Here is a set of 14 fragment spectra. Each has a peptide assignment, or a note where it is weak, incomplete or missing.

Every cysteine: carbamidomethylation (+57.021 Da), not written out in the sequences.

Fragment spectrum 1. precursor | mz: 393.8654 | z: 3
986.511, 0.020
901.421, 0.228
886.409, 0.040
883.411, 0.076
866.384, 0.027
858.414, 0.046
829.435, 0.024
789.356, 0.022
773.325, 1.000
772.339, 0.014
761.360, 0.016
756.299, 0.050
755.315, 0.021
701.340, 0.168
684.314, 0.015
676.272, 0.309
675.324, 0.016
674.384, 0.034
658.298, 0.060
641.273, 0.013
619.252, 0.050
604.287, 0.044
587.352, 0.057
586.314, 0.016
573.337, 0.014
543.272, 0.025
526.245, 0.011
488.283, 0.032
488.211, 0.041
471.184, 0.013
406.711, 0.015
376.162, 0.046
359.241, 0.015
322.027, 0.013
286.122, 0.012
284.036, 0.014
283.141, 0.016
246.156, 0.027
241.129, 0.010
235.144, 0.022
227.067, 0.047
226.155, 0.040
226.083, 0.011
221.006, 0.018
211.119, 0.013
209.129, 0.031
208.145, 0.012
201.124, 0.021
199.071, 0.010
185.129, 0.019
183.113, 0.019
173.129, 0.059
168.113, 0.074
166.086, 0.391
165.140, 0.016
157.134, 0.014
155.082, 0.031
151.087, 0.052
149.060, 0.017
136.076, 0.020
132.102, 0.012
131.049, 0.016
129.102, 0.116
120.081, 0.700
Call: unidentified

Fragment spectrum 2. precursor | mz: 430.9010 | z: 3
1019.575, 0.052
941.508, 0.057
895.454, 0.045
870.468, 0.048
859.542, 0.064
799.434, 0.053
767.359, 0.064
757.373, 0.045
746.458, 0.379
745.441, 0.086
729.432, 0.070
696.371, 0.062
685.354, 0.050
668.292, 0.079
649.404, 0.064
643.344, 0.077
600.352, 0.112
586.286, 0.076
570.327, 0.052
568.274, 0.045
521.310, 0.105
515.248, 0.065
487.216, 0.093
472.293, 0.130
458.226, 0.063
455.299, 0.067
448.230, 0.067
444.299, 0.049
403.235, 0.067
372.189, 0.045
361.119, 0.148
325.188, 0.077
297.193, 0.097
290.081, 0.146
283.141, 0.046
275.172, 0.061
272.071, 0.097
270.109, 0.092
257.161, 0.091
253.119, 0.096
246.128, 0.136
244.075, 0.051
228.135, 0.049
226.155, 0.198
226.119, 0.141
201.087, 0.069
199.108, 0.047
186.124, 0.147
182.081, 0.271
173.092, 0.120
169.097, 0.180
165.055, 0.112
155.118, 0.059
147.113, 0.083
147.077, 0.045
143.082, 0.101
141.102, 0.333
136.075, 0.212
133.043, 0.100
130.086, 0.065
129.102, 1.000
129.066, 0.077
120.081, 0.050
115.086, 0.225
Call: AAECLPKFVQK, probability 99%
Marked peaks:
129.102: y1-H2O+
746.458: y6+
115.086: a2+
521.310: y4+
143.082: b2+
133.043: imm(C(cam))
257.161: y2-H2O+
147.113: y1+
729.432: y6-NH3+
130.086: y1-NH3+
859.542: y7+
649.404: y5+
275.172: y2+
1019.575: y8+
120.081: imm(F)

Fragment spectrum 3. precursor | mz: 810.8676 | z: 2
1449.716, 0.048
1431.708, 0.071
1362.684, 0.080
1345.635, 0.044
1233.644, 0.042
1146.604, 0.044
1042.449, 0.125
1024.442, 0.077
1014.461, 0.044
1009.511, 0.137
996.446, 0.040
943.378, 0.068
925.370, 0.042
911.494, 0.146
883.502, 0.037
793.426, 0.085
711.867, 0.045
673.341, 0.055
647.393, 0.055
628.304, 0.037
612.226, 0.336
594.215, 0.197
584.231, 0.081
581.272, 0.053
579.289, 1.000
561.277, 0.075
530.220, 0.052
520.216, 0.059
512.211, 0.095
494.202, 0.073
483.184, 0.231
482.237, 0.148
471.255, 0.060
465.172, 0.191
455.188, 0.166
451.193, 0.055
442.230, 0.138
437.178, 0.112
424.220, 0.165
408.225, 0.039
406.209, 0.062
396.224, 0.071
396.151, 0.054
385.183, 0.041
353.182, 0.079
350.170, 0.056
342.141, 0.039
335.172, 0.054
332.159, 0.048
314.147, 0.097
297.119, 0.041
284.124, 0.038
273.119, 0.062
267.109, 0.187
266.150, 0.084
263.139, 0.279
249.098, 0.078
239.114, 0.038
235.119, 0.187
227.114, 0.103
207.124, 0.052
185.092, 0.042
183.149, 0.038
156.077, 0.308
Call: ESEHEPSFVPPASAH, probability 99%
Marked peaks:
579.289: y6+
612.226: b5+
156.077: y1+
483.184: b4+
594.215: b5-H2O+
465.172: b4-H2O+
267.109: int(EH)
455.188: a4+
424.220: int(PPASA)
482.237: y5+
1009.511: y10+
1042.449: b9+
227.114: y2+
314.147: y3+
266.150: int(PPA)
584.231: a5+
353.182: int(PPAS)
249.098: int(EH-H2O)
1024.442: b9-H2O+
561.277: y6-H2O+
943.378: b8+
451.193: int(HEPS)
396.151: int(EHE)
332.159: int(PSF)
185.092: int(PS)
925.370: b8-H2O+
385.183: y4+
239.114: int(EH-CO)

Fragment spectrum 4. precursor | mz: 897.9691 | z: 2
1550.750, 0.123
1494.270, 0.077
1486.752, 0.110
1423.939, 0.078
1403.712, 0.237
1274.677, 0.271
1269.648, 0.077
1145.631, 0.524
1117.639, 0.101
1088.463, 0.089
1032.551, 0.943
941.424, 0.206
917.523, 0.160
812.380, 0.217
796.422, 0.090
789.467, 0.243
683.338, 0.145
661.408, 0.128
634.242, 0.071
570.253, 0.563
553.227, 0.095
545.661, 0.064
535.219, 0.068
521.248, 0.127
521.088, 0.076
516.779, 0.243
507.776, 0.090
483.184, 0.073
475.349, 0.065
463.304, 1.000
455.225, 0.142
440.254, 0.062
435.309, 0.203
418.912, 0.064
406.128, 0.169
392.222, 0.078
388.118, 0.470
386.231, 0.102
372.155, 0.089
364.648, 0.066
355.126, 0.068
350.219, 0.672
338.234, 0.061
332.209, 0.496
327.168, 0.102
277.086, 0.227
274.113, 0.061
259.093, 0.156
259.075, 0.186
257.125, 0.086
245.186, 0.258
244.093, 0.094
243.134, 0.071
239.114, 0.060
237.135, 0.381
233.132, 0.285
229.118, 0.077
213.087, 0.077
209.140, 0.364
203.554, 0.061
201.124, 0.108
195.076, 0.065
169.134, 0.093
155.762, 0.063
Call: HVLLPTQQDIEEM[Oxidation]LL, probability 99%
Marked peaks:
463.304: b4+
1032.551: b9+
350.219: b3+
570.253: int(PTQQD)
1145.631: b10+
332.209: b3-H2O+
388.118: int(EEM[Oxidation]-H2O)
237.135: b2+
209.140: a2+
1274.677: b11+
245.186: y2+
789.467: b7+
516.779: b9++
1403.712: b12+
277.086: int(EM[Oxidation])
435.309: a4+
259.075: int(EM[Oxidation]-H2O)
406.128: int(EEM[Oxidation])
917.523: b8+
259.093: int(EE)
683.338: int(PTQQDI)
455.225: int(PTQQ)
661.408: b6+
1550.750: b13+
1486.752: b13-CH4SO+
201.124: int(DI-CO)
386.231: b7-H2O++
327.168: int(PTQ)
1117.639: a10+
244.093: int(QD)
507.776: b9-H2O++
372.155: int(QQD)
257.125: int(QQ)
392.222: y3+
229.118: int(DI)
243.134: int(IE)
440.254: int(LPTQ)

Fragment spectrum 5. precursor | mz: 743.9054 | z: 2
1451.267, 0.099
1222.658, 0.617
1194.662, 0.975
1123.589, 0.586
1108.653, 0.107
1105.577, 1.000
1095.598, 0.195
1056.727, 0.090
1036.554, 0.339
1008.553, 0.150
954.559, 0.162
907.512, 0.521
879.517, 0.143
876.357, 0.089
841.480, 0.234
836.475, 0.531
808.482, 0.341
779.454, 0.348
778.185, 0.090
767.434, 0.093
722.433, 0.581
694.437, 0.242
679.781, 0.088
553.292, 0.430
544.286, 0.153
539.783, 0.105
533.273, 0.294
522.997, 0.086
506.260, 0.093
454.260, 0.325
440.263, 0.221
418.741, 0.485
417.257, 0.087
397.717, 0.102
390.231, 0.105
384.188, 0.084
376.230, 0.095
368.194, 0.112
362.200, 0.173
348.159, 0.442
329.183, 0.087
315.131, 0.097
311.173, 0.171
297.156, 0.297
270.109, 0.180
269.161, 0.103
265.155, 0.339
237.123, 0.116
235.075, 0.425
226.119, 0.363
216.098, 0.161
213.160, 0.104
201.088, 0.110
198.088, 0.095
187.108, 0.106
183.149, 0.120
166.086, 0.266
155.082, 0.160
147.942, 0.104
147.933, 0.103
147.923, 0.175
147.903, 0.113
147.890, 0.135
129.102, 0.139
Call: AIRGGGPLGGAESVVF, probability 99%
Marked peaks:
1105.577: b13-H2O+
1194.662: a14+
1222.658: b14+
1123.589: b13+
722.433: b8+
836.475: b10+
907.512: b11+
418.741: b10++
553.292: b13-H2O++
779.454: b9+
808.482: a10+
1036.554: b12+
265.155: y2+
454.260: b11++
166.086: y1+
694.437: a8+
1095.598: a13+
155.082: int(GP)
1008.553: a12+
879.517: a11+
201.088: int(AE)
187.108: int(SV)
390.231: b9++
315.131: int(GGAE)

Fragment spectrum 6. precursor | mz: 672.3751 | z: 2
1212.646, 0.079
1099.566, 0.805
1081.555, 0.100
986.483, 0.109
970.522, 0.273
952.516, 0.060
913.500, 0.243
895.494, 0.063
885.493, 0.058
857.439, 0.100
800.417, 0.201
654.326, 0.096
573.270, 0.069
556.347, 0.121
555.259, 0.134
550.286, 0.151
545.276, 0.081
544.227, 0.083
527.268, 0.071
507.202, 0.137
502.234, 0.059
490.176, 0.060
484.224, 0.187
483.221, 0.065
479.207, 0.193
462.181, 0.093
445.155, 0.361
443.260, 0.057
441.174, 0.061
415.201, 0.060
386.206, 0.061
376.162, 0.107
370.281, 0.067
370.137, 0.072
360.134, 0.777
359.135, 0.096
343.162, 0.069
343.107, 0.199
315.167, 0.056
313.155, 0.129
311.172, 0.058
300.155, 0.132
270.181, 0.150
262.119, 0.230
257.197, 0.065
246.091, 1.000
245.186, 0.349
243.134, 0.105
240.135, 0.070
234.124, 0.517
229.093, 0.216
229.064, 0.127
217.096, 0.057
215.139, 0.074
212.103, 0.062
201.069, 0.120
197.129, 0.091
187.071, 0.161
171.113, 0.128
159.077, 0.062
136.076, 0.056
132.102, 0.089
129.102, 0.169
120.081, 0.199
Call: KKIADDELGELL, probability 99%
Marked peaks:
1099.566: b10+
245.186: y2+
970.522: b9+
913.500: b8+
800.417: b7+
550.286: b10++
300.155: int(IAD)
556.347: b5+
1081.555: b10-H2O+
132.102: y1+
1212.646: b11+
370.281: b3+
257.197: b2+
895.494: b8-H2O+
952.516: b9-H2O+

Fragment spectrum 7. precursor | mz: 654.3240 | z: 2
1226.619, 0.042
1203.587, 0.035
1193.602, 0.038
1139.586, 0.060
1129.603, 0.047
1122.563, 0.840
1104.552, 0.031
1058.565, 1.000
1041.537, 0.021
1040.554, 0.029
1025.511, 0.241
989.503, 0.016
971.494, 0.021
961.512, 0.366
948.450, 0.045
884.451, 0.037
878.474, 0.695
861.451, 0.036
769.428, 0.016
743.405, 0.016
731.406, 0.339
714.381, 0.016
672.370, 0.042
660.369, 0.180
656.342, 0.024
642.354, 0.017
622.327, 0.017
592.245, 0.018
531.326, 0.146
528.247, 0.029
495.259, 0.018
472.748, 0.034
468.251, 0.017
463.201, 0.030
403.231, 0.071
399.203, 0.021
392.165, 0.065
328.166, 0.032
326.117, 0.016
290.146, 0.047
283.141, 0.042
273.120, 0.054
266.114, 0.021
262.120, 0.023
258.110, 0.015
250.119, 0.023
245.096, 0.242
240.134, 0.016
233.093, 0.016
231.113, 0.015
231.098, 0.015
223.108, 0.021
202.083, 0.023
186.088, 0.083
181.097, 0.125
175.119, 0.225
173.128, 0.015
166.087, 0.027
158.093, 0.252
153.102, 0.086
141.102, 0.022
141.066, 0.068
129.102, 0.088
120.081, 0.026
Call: NAPM[Oxidation]FAEKIDR, probability 99%
Marked peaks:
1058.565: y9-CH4SO+
1122.563: y9+
878.474: y7+
961.512: y8-CH4SO+
731.406: y6+
158.093: a2+
245.096: int(PM[Oxidation])
1025.511: y8+
175.119: y1+
660.369: y5+
531.326: y4+
186.088: b2+
403.231: y3+
392.165: int(PM[Oxidation]F)
273.120: y2-NH3+
290.146: y2+
1129.603: y10-CH4SO+
283.141: b3+
1193.602: y10+
861.451: y7-NH3+
1104.552: y9-H2O+
463.201: int(APM[Oxidation]F)
120.081: imm(F)
266.114: b3-NH3+
592.245: int(PM[Oxidation]FAE)
622.327: precursor-CH4SO++
642.354: y5-H2O+
714.381: y6-NH3+

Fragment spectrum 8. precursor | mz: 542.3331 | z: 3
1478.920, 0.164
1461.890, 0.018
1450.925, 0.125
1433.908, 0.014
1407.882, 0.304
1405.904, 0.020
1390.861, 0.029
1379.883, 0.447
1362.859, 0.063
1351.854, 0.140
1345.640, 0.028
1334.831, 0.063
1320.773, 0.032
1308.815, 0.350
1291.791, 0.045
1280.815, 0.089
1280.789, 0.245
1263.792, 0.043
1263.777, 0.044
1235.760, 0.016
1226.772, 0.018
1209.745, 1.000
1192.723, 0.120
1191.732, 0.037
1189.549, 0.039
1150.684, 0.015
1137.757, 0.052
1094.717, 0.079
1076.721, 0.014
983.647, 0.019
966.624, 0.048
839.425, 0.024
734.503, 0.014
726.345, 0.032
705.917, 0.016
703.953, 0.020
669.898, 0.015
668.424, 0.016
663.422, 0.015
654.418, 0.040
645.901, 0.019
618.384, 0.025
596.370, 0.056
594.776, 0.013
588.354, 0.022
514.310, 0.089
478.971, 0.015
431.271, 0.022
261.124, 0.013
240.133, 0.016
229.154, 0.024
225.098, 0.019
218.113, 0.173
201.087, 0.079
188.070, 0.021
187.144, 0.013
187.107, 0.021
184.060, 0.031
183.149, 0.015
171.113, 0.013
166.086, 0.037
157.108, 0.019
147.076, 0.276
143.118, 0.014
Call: RLIVRITNKDVVAQ, probability 90%
Marked peaks:
1209.745: b10+
1379.883: a12+
1308.815: b11+
1407.882: b12+
147.076: y1+
218.113: y2+
1478.920: b13+
1450.925: a13+
1192.723: b10-NH3+
1280.815: a11+
1094.717: b9+
201.087: y2-NH3+
596.370: b10-H2O++
966.624: b8+
1291.791: b11-NH3+
1191.732: b10-H2O+
1390.861: b12-NH3+
645.901: b11-H2O++
1461.890: b13-NH3+
669.898: y12-NH3++
734.503: b6-NH3+
143.118: int(VA-CO)
171.113: int(VA)

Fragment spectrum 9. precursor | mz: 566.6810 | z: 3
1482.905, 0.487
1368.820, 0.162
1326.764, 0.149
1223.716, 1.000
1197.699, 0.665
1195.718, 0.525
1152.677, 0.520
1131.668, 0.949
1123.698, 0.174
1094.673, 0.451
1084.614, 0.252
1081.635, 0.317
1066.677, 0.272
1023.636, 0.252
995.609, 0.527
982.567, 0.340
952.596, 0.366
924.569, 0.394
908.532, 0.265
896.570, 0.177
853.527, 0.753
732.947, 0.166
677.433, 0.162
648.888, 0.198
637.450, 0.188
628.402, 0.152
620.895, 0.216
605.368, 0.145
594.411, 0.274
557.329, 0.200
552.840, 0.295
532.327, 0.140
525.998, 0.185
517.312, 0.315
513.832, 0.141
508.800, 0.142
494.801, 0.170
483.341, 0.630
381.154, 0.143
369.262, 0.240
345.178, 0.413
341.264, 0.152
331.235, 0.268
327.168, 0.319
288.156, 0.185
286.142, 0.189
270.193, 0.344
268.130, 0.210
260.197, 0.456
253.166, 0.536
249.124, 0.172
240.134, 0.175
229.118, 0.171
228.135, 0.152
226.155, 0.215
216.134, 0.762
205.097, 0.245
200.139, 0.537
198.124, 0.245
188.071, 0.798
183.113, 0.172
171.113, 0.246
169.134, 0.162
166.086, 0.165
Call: SKEVATAIRGAIVAAKL, probability 90%
Marked peaks:
216.134: b2+
1197.699: b12+
1482.905: y15+
260.197: y2+
345.178: b3+
327.168: b3-H2O+
331.235: y3+
1084.614: b11+
198.124: b2-H2O+
648.888: b13++
732.947: y15-H2O++
677.433: y14++

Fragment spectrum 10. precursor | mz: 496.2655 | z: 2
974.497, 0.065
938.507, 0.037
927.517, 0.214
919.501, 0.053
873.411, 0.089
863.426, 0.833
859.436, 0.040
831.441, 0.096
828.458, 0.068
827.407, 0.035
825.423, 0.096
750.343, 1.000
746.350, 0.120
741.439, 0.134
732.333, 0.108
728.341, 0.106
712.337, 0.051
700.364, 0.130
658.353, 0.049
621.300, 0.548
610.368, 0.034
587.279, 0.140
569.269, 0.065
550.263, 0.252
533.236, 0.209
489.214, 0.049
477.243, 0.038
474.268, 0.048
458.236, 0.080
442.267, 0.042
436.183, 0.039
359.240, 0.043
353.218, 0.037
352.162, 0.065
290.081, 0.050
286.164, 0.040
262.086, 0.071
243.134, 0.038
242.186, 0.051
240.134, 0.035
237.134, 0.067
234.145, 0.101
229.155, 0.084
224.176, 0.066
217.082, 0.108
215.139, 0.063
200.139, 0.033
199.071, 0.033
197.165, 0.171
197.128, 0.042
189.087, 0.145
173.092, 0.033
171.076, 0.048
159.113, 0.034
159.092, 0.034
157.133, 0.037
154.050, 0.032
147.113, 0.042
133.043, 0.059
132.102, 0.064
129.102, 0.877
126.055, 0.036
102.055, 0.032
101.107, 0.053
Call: KLEAPRDY, probability 98%
Marked peaks:
750.343: y6+
863.426: y7+
621.300: y5+
550.263: y4+
533.236: y4-NH3+
732.333: y6-H2O+
224.176: b2-H2O+
215.139: int(LE-CO)
101.107: a1+
242.186: b2+
442.267: b4+
436.183: y3-NH3+
243.134: int(LE)
353.218: b3-H2O+
102.055: imm(E)

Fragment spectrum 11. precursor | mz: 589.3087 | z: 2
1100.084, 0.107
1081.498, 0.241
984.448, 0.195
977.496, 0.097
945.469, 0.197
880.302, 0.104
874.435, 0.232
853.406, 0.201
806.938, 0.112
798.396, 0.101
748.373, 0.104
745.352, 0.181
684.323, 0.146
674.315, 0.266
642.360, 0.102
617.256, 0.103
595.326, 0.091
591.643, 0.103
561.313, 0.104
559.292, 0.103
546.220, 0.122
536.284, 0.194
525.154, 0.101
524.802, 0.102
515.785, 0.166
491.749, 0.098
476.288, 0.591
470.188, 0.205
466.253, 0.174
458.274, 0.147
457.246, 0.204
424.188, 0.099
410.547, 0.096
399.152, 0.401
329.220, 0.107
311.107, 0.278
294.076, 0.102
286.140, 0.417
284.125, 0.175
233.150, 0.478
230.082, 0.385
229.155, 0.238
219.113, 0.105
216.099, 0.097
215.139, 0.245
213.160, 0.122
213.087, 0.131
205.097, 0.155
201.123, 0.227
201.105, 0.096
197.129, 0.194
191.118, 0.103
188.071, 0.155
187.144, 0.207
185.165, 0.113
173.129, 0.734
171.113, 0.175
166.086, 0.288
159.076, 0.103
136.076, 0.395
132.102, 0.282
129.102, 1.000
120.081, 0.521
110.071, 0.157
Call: SLKFPDADATL, probability 99%
Marked peaks:
173.129: a2+
476.288: b4+
120.081: imm(F)
233.150: y2+
399.152: int(PDAD)
132.102: y1+
215.139: y2-H2O+
874.435: b8+
201.123: b2+
470.188: int(PDADA)
945.469: b9+
284.125: int(PDA)
458.274: b4-H2O+
684.323: y7-H2O+
329.220: b3+
977.496: y9+

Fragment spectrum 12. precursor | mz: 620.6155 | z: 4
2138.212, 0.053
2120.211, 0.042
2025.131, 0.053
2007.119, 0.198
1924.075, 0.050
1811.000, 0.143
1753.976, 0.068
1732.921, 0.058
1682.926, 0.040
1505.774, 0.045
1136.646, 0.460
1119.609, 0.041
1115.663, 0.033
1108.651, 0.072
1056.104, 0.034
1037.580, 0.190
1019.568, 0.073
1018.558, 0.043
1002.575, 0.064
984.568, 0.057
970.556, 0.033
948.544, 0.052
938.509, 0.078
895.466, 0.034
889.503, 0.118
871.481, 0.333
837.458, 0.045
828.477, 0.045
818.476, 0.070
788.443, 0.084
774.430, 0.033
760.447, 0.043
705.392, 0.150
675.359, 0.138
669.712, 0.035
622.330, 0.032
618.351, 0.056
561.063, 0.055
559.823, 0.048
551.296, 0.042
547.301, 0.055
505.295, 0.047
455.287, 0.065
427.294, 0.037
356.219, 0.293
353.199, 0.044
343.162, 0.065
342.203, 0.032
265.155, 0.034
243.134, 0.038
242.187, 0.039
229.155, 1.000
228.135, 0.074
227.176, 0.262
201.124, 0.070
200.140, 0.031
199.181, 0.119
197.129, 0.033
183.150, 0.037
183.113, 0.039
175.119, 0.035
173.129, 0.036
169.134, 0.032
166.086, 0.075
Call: LKGHDASKTVVPVVGGHAGITIIPL, probability 99%
Marked peaks:
229.155: y2+
1136.646: b11+
227.176: int(II)
2007.119: b21-H2O+
1037.580: b10+
1811.000: b19+
199.181: int(II-CO)
938.509: b9+
1019.568: b10-H2O+
1108.651: a11+
201.124: int(TV)
1753.976: b18+
547.301: int(PVVGGH)
2025.131: b21+
2138.212: b22+
1924.075: b20+
559.823: b11-H2O++
837.458: b8+
2120.211: b22-H2O+
551.296: b5+
1119.609: b11-NH3+
1682.926: b17+
242.187: b2+
183.113: int(TV-H2O)
173.129: int(TV-CO)
197.129: int(VP)
169.134: int(VP-CO)
622.330: b6+

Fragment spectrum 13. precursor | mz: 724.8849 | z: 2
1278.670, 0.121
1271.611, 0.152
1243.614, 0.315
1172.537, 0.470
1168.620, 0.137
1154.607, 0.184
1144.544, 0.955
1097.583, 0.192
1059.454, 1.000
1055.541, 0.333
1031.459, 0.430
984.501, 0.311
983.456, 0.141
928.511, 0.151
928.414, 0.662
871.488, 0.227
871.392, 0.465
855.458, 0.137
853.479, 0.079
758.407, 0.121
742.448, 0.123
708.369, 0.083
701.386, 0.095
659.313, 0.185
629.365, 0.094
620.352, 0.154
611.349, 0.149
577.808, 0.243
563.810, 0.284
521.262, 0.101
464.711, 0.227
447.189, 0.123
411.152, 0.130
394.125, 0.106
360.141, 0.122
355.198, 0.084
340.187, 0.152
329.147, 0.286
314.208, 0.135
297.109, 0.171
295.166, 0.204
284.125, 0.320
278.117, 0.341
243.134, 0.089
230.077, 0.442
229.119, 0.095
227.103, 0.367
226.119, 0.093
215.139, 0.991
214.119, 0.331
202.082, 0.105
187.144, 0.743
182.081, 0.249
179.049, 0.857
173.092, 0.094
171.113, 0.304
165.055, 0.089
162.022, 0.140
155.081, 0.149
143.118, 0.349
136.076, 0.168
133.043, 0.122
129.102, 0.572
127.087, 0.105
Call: VASKKDLEGPELY, probability 99%
Marked peaks:
143.118: a2+
171.113: b2+
182.081: y1+
577.808: b11++
871.488: b8+
295.166: y2+
1154.607: b11+
136.076: imm(Y)
928.511: b9+
611.349: b6-H2O+
742.448: b7+
1278.670: y11+
521.262: y4+
629.365: b6+
853.479: b8-H2O+

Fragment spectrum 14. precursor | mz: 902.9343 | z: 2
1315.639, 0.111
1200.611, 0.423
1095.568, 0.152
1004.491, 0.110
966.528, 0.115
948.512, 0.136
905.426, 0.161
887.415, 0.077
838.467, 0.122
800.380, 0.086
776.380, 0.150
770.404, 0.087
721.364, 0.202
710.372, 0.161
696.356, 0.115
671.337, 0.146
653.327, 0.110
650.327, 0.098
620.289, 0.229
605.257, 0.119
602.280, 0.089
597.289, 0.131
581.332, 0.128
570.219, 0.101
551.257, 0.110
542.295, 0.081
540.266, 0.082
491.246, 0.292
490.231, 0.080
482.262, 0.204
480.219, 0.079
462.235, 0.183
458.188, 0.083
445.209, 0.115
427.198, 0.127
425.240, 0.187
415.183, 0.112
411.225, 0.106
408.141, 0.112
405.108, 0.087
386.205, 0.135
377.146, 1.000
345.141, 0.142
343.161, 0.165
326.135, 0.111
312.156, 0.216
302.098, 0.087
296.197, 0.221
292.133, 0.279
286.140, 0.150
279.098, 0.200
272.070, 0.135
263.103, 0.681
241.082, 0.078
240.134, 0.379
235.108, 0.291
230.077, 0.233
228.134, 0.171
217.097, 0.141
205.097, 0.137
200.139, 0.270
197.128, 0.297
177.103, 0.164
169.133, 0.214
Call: FDNIDPVVEGVEKQES, probability 99%
Marked peaks:
377.146: b3+
263.103: b2+
1200.611: y11+
491.246: y4+
235.108: a2+
620.289: y5+
296.197: int(PVV)
312.156: int(DPV)
482.262: int(PVVEG)
425.240: int(IDPV)
462.235: a4+
343.161: int(DNI)
905.426: y8+
776.380: y7+
286.140: int(VEG)
345.141: y3-H2O+
386.205: int(EKQ)
581.332: int(PVVEGV)
605.257: b5+
415.183: int(EGVE)
1315.639: y12+
1004.491: y9+
411.225: int(DPVV)
602.280: y5-H2O+
458.188: int(DNID)
490.231: b4+
887.415: y8-H2O+

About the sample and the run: In terms of species, the sample is from Caenorhabditis elegans. Enzymatic digestion was performed using chymotrypsin.